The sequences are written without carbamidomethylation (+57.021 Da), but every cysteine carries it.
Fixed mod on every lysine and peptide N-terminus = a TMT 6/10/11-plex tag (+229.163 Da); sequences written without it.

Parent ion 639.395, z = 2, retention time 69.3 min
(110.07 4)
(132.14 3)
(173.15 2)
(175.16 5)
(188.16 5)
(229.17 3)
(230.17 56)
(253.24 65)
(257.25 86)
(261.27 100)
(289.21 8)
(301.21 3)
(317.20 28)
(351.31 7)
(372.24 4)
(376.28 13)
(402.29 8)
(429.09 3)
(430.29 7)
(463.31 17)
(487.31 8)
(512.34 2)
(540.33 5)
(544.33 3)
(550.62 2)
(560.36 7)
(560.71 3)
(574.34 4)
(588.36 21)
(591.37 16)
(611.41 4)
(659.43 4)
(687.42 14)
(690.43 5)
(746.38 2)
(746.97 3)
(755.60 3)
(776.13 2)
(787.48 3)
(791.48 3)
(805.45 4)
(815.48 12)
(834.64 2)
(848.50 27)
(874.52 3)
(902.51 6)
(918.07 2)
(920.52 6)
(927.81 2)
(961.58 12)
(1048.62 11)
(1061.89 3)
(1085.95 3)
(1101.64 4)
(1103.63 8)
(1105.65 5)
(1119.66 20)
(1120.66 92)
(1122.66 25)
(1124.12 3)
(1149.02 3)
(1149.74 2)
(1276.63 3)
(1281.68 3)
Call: SIGTVQSK [near certain]
Protein: Integrin alpha 8 (MGAL_10B061262, A0A8B6HS10)
Residues: 986-993
Measured neutral mass: 1276.775 Da
Order not fixed by the main ion series: none
Assignments: y1 +K = 376.28 | y2 +S = 463.31 | y3 +Q = 591.37 | y4 +V = 690.43 | y5 +T = 791.48 | y6 +G = 848.50 | y7 +I = 961.58 | b1 +S = 317.20 | b2 +I = 430.29 | b3 +G = 487.31 | b4 +T = 588.36 | b5 +V = 687.42 | b6 +Q = 815.48 | b7 +S = 902.51 | y3-NH3 = 574.34 | a1 = 289.21 | a2 = 402.29 | a4 = 560.36 | a5 = 659.43 | a6 = 787.48 | a7 = 874.52 | tag ion = 230.17

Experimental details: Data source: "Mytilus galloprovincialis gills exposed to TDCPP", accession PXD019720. The material is from Mytilus galloprovincialis. Experimental condition: run type: fraction series; material: gills; mixed conditions: control, solvent control (acetone) and TDCPP 10 µg/L at 7 and 28 days; extract: high pH reversed-phase peptide fraction; fraction: fraction 6. Protein cleavage by trypsin. Data were collected on LTQ Orbitrap Elite.